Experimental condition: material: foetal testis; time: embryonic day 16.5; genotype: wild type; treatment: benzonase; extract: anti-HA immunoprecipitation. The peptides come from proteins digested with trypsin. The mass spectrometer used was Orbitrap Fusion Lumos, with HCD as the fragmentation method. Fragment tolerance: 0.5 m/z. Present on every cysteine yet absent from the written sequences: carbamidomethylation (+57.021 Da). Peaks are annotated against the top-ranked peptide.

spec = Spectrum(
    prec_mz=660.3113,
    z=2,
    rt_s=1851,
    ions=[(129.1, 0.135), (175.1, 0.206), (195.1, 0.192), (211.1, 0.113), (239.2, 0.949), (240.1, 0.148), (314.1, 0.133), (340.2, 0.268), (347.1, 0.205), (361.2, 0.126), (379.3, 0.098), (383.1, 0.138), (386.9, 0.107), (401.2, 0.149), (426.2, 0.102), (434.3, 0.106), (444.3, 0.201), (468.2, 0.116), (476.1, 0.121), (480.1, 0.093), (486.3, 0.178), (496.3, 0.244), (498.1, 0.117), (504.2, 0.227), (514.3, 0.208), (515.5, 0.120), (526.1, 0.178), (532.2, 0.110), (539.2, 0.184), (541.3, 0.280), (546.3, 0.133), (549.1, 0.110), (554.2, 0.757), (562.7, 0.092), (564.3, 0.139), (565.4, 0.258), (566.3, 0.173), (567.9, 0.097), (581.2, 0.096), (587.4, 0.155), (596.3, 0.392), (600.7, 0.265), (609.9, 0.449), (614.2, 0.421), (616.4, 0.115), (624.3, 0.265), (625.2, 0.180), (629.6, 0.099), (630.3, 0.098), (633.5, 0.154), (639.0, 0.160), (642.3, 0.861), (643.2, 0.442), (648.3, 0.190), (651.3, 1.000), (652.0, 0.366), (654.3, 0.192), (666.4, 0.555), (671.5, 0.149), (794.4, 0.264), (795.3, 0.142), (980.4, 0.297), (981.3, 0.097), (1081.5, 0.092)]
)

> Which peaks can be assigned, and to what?
651.3 p-H2O(2+), 239.2 b2, 666.4 y5, 609.9 y10(2+), 980.4 y8, 541.3 y9(2+), 340.2 b3, 794.4 y6, 175.1 y1, 654.3 b6, 648.3 y5-H2O, 526.1 b5, 795.3 y6+i, 211.1 a2, 981.3 y8+i, 1081.5 y9

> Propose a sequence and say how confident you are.
THTGEKPFSCR (confidence 99%)

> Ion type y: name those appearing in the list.
y1, y5, y6, y8, y9 and y10.

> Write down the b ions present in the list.
b2, b3, b5 and b6.